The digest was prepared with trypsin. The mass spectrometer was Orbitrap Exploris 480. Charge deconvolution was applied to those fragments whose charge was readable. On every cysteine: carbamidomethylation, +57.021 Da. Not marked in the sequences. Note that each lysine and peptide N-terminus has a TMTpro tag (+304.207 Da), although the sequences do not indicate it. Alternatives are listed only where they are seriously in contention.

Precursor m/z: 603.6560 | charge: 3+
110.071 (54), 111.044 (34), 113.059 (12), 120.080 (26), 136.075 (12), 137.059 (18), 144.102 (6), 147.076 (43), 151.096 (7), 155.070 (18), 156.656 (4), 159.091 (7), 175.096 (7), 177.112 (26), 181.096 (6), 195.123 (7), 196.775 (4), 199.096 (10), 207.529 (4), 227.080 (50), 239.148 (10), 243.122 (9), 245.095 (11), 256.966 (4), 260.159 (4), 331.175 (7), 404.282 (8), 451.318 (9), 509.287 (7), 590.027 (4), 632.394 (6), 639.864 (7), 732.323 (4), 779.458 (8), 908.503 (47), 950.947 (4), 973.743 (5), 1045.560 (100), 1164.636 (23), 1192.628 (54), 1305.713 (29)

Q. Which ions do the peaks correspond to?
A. 147.076 [y1 +Q]; 260.159 [y2 +L]; 404.282 [b1 +V]; 632.394 [b3 +LD]; 779.458 [b4 +F]; 908.503 [b5 +E]; 1045.560 [b6 +H]; 1192.628 [b7 +F]; 1305.713 [b8 +L]; 1164.636 [a7]; 245.095 [PM[+15.9949] internal]; 110.071 [immonium H]; 120.080 [immonium F]

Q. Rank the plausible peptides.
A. VLDFEHFLPM[+15.9949]LQ - highly likely

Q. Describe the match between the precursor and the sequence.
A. The mass error is -2.3 ppm, as the calculated m/z is 603.6574.